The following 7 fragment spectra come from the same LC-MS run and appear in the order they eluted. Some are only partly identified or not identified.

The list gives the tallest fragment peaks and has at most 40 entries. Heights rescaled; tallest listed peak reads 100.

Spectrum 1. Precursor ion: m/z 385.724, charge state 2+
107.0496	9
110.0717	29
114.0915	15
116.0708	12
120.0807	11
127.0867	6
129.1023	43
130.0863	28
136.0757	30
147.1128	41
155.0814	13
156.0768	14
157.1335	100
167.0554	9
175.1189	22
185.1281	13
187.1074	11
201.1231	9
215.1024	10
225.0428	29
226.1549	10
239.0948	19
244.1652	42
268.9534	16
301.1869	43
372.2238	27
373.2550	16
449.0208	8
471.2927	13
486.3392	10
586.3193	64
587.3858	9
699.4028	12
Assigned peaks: {"y1": 147.1128, "y2": 244.1652, "y3": 301.1869, "y4": 372.2238, "y5": 471.2927, "y6": 586.3193, "y7": 699.4028, "b2": 185.1281, "y1-H2O": 129.1023, "y1-NH3": 130.0863, "y2-H2O": 226.1549, "a2": 157.1335, "int GP-CO": 127.0867, "int GP": 155.0814, "int DV-CO": 187.1074, "int DV": 215.1024}
Match: ALDVAGPK
Certainty: confident, 99%
Monoisotopic mass: 769.4334 Da; From protein: Factor VII-activating protease (HABP2, A0A5F5PJC3); Cleavage: one end was not made by the enzyme

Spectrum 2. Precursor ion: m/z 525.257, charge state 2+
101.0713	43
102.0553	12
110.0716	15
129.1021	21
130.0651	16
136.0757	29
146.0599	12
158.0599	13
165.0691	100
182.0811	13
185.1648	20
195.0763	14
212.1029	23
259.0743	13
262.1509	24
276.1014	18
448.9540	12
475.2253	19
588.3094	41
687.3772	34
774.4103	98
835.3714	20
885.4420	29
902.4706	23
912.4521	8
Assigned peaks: {"y4": 475.2253, "y5": 588.3094, "y6": 687.3772, "y7": 774.4103, "y8": 902.4706, "b2": 276.1014, "y8-NH3": 885.4420, "b2-CH4SO": 212.1029, "b2-NH3": 259.0743, "imm(Q)": 101.0713}
Match: M[+15.9949]QSVLRDNA
Certainty: confident, 99%
Monoisotopic mass: 1048.4971 Da; From protein: Apolipoprotein A-IV (APOA4, F6RZ27); Cleavage: one end was not made by the enzyme

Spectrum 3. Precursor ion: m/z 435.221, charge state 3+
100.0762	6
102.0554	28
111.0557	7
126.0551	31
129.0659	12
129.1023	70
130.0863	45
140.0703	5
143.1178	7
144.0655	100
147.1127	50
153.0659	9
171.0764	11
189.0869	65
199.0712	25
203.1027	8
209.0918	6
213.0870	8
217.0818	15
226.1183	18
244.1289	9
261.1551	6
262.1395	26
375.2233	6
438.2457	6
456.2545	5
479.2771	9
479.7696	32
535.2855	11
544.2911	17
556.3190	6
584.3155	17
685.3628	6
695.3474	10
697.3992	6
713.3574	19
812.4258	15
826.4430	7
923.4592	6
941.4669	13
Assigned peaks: {"y1": 147.1127, "y2": 262.1395, "y3": 375.2233, "y8 2+": 479.7696, "y9 2+": 544.2911, "b2": 217.0818, "y1-H2O": 129.1023, "y1-NH3": 130.0863, "y2-H2O": 244.1289, "y9-H2O 2+": 535.2855, "b2-H2O": 199.0712, "a2": 189.0869, "int EGLR": 456.2545, "imm(E)": 102.0554}
Match: DTEGLRQELN[+0.9840]K
Certainty: fairly confident, 95%
Monoisotopic mass: 1302.6416 Da; From protein: Apolipoprotein A-I (APOA1, A0A9L0RR06)

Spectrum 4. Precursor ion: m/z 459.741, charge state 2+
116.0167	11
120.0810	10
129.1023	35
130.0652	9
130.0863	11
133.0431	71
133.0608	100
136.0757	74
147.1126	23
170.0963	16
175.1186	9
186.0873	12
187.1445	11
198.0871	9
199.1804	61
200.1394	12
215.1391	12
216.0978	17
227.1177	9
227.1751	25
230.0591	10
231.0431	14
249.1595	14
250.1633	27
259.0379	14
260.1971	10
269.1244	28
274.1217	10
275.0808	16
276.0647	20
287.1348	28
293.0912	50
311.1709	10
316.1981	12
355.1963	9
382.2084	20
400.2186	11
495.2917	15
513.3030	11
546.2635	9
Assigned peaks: {"y1": 133.0608, "y2": 293.0912, "b2": 227.1751, "b5": 513.3030, "y2-H2O": 275.0808, "y2-NH3": 276.0647, "b5-H2O": 495.2917, "a2": 199.1804, "int ANT-H2O": 269.1244, "int ANT": 287.1348, "int IANT": 400.2186, "imm(C(cam))": 133.0431}
Match: LIANTLC[+57.0215]N
Certainty: confident, 99%
Monoisotopic mass: 917.4641 Da; From protein: Factor VII-activating protease (HABP2, A0A5F5PJC3); Cleavage: one end was not made by the enzyme

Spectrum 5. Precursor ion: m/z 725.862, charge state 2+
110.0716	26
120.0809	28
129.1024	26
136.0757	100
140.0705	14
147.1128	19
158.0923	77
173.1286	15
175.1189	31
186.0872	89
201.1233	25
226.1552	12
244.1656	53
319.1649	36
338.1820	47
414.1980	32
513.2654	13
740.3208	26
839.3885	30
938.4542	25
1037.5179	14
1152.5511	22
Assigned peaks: {"y1": 175.1189, "y2": 338.1820, "y6": 740.3208, "y7": 839.3885, "y8": 938.4542, "y9": 1037.5179, "y10": 1152.5511, "b2": 186.0872, "b4": 414.1980, "b5": 513.2654, "a2": 158.0923, "imm(Y)": 136.0757}
Match: [+57.0215]-GAIDVVVGETDYR
Certainty: leaning, 70%

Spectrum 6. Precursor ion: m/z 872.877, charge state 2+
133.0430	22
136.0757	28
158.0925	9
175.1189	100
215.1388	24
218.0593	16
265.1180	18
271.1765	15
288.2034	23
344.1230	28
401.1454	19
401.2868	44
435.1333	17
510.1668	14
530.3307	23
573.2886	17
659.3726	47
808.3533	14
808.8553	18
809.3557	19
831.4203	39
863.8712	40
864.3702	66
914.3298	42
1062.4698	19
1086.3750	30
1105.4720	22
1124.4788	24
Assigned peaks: {"y1": 175.1189, "y2": 288.2034, "y3": 401.2868, "y4": 530.3307, "y5": 659.3726, "y7": 831.4203, "y14 2+": 808.3533, "b4": 510.1668, "b8": 914.3298, "b10": 1086.3750, "y1-NH3": 158.0925, "y2-NH3": 271.1765, "y10-NH3": 1105.4720, "b3-H2O": 435.1333, "a2": 265.1180, "prec-H2O 2+": 863.8712, "prec-NH3 2+": 864.3702, "int C[+57.0215]G": 218.0593, "imm(C(cam))": 133.0430, "imm(Y)": 136.0757, "y14 2+ iso1": 808.8553, "y14 2+ iso2": 809.3557}
Match: EYC[+57.0215]GIPGDGDEELLR plus a sodium ion in place of a proton (+21.982 Da), site not determined
Certainty: fairly confident, 90%

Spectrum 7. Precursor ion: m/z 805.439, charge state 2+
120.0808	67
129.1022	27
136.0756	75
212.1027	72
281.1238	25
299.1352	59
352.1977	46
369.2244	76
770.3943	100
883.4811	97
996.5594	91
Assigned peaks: {"y3": 369.2244, "y6": 770.3943, "y7": 883.4811, "y8": 996.5594, "y3-NH3": 352.1977, "int PN": 212.1027, "int PNS-H2O": 281.1238, "int PNS": 299.1352}
Match: TTPNSLLISWQPPR
Certainty: fairly confident, 90%
Monoisotopic mass: 1608.8624 Da; From protein: Fibronectin (FN1, Q28377); Cleavage: one end was not made by the enzyme

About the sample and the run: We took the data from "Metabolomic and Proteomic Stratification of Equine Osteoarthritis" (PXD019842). Organism: Equus caballus. Sample details: material: synovial fluid; extract: ProteoMiner depleted. Protein cleavage by trypsin. Which instrument? Q Exactive.